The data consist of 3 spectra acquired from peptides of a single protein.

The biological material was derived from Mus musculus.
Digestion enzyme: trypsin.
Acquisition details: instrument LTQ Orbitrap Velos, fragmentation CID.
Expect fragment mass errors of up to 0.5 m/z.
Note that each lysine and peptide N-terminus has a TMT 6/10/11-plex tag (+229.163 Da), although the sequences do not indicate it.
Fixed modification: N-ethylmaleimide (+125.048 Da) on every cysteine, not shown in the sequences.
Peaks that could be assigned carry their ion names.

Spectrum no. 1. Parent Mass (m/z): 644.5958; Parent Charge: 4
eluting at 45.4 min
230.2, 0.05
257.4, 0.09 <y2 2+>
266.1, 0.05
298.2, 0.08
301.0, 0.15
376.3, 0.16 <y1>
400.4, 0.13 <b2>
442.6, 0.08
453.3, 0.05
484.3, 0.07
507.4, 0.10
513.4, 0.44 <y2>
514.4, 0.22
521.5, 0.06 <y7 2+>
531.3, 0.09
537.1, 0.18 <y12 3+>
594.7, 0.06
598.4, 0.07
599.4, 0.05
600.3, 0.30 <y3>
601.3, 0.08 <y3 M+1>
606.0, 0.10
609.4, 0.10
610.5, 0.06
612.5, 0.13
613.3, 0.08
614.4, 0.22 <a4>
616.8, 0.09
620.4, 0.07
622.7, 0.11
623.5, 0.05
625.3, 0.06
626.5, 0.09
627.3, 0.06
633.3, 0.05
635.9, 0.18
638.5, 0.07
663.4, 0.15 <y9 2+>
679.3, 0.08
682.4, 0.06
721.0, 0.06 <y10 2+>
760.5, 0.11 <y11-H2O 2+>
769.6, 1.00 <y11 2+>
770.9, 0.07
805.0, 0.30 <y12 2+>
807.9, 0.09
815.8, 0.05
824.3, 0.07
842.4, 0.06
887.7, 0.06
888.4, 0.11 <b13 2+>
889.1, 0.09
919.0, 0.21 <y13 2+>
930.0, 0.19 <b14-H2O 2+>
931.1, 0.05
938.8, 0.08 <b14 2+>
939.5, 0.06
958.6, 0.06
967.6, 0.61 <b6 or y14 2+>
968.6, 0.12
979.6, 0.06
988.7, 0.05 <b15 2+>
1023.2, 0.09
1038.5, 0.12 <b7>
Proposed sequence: AVNQPCAPDHFIQTVSHK
Est. probability: 99%

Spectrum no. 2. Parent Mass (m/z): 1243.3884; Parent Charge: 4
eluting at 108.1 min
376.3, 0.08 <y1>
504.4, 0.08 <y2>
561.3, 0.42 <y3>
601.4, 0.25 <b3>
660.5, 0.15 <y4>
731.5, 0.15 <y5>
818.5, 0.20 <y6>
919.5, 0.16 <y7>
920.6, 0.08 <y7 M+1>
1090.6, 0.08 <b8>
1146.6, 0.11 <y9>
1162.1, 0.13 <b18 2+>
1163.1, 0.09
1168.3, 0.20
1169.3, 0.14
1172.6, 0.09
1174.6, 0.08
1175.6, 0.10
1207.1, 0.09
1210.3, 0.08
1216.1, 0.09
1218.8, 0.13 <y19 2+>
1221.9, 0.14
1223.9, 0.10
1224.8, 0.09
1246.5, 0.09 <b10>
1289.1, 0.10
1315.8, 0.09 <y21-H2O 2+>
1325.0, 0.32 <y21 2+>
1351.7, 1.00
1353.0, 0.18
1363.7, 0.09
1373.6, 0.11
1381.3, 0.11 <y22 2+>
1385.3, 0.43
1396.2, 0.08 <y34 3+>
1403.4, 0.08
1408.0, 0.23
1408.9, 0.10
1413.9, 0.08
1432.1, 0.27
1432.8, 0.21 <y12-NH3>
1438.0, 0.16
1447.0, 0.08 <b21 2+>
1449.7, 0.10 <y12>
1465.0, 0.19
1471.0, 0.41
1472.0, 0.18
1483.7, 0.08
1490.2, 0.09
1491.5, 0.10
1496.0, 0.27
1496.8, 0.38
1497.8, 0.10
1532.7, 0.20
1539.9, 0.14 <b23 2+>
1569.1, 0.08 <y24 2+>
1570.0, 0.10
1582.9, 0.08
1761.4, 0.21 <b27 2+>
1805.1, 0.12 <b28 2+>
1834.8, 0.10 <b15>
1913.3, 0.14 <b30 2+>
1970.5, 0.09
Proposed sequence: EELPSTGFGVTQETEFCIPDKVSSDQLSSENLTSAVGQK
Est. probability: 99%

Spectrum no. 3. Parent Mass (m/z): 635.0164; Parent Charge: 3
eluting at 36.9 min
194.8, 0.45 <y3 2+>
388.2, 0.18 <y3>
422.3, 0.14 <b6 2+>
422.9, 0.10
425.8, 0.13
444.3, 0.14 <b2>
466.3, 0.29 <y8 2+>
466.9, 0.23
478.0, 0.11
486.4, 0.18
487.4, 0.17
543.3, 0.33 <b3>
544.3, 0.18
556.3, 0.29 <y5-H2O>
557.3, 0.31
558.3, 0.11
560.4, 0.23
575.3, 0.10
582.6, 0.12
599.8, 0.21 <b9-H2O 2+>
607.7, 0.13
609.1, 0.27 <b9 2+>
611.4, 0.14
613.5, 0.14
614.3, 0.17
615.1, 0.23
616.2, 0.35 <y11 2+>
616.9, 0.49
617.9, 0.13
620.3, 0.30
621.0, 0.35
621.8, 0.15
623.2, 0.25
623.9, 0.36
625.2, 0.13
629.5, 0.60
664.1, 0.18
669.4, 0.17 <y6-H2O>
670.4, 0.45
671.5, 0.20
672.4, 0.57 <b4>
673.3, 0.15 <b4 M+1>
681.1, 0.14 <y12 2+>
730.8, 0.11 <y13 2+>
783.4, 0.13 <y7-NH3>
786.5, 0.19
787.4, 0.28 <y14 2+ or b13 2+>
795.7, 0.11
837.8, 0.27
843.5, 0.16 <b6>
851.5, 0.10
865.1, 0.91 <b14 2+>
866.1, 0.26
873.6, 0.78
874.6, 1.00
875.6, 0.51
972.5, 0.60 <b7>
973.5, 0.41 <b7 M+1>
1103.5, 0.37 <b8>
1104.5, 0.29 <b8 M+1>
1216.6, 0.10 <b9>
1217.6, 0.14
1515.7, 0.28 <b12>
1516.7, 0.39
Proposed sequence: TLVENGEMILADGRR
Est. probability: 99%

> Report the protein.
von Willebrand factor A domain-containing protein 8 (Vwa8, Q8CC88).